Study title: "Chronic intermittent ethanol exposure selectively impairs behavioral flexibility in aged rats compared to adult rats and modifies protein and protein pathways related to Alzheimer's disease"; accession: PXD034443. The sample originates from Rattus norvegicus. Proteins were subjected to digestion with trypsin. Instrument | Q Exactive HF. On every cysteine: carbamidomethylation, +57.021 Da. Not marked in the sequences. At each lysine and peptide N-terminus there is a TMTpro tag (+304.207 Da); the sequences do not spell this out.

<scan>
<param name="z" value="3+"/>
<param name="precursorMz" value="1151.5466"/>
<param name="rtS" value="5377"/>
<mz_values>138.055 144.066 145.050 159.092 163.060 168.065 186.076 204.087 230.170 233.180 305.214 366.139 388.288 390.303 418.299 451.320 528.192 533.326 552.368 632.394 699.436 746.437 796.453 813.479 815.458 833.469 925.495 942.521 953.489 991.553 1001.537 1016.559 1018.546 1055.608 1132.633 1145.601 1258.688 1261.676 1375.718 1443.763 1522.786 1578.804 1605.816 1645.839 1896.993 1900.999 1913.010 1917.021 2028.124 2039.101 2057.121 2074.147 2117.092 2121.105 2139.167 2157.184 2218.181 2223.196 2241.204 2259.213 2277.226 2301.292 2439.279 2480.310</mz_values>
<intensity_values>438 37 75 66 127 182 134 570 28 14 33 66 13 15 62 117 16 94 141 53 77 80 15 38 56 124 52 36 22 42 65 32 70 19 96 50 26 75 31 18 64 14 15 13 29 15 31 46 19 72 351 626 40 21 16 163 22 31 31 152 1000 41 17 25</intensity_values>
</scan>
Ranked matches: {"IDVNSWIEN[Glycan:HexNAc2Hex6]FTK": 0.90}
Chemical formula: C135[13C]14H236N20[15N]4O67 | Theoretical neutral mass: 3451.6149 Da | Intensity explained: 73% | Protein: Voltage-dependent calcium channel subunit alpha-2/delta-1 (Cacna2d1, P54290) | Position in protein: 804-815 | Species: Rattus norvegicus | Measured neutral mass: 3451.618 Da
Identified fragments:
451.32  y1
552.37  y2
699.44  y3
813.48  y4
942.52  y5
1055.61  y6
418.30  b1
533.33  b2
632.39  b3
746.44  b4
833.47  b5
1132.63  b7
1261.68  b8
1375.72  b9
1522.79  b10
796.45  y4-NH3
925.50  y5-NH3
815.46  b5-H2O
1001.54  b6-H2O
1605.82  b11-H2O
390.30  a1
138.06  HexNAc fragment
144.07  HexNAc fragment
168.07  HexNAc-2H2O
186.08  HexNAc-H2O
204.09  HexNAc
366.14  HexHexNAc
528.19  Hex2HexNAc
2074.15  Y0
2277.23  Y1
2480.31  Y2
159.09  imm(W)
305.21  intact tag